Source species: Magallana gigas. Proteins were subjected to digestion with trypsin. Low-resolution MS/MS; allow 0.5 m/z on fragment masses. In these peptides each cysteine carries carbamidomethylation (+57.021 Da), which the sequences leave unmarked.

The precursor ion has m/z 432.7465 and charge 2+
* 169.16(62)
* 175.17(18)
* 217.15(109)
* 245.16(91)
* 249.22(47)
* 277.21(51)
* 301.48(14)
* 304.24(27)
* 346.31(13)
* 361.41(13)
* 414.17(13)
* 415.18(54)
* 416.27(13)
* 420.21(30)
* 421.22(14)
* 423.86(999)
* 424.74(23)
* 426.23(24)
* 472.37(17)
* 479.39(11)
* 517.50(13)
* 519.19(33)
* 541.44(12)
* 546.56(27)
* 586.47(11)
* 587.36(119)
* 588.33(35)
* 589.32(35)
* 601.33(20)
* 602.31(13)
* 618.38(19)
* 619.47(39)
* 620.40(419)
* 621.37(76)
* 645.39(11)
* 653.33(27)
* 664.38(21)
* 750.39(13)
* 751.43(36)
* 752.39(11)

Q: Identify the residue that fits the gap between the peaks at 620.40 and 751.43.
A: It works out to 131.03, which fits methionine (M) (residue mass 131.04).

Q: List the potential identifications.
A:
1. LMTSLATK (confidence 95%)

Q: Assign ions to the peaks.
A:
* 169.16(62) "?"
* 175.17(18) "?"
* 217.15(109) "a2"
* 245.16(91) "b2"
* 249.22(47) "?"
* 277.21(51) "?"
* 301.48(14) "?"
* 304.24(27) "?"
* 346.31(13) "?"
* 361.41(13) "?"
* 414.17(13) "?"
* 415.18(54) "b4-H2O"
* 416.27(13) "b4-H2O isotope"
* 420.21(30) "?"
* 421.22(14) "?"
* 423.86(999) "prec-H2O 2+"
* 424.74(23) "?"
* 426.23(24) "?"
* 472.37(17) "?"
* 479.39(11) "?"
* 517.50(13) "?"
* 519.19(33) "y5"
* 541.44(12) "?"
* 546.56(27) "?"
* 586.47(11) "?"
* 587.36(119) "?"
* 588.33(35) "?"
* 589.32(35) "?"
* 601.33(20) "?"
* 602.31(13) "?"
* 618.38(19) "?"
* 619.47(39) "?"
* 620.40(419) "y6"
* 621.37(76) "y6 isotope"
* 645.39(11) "?"
* 653.33(27) "?"
* 664.38(21) "?"
* 750.39(13) "?"
* 751.43(36) "y7"
* 752.39(11) "y7 isotope"

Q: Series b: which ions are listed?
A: b2.